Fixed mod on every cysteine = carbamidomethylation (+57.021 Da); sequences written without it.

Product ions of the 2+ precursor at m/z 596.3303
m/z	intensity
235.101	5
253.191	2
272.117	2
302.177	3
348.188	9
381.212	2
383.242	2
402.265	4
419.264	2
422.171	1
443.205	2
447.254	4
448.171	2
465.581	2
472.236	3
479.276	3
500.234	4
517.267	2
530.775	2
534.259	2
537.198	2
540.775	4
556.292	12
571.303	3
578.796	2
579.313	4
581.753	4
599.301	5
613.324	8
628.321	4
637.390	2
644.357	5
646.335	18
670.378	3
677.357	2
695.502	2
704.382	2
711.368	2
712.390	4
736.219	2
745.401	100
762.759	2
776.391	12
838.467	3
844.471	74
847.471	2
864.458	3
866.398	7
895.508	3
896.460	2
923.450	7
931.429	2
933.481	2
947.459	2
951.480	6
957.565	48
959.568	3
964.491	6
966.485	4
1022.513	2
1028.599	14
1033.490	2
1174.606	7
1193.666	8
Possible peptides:
1. YALVVEDGVVK (0.99)
Formula: C55H90N12O17 | Explained intensity: 61% | Backbone bonds with an ion: 6 of 10 | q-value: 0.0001 | Observed mass: 1190.646 Da
Fragment annotation:
mz,ion
402.265,y4+
646.335,y6+ +ED
745.401,y7+ +V
844.471,y8+ +V
957.565,y9+ +L
479.276,y9++
1028.599,y10+ +A
235.101,b2+ +YA
348.188,b3+ +L
447.254,b4+ +V
628.321,y6-H2O+
419.264,a4+

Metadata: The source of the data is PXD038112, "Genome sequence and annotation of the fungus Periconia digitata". The sample was prepared from Periconia digitata. Mycelium ground in liquid nitrogen, sequential Tris/NaCl/urea/guanidine extraction, reduction, alkylation, trypsin digestion, C18 cleanup; nanoUHPLC timsTOF Pro PASEF DDA, Aurora C18 column, 57 min gradient. The sample: strain: Y3 (CNCM I-4278); material: mycelium. Enzyme: trypsin. Acquisition instrument: timsTOF Pro.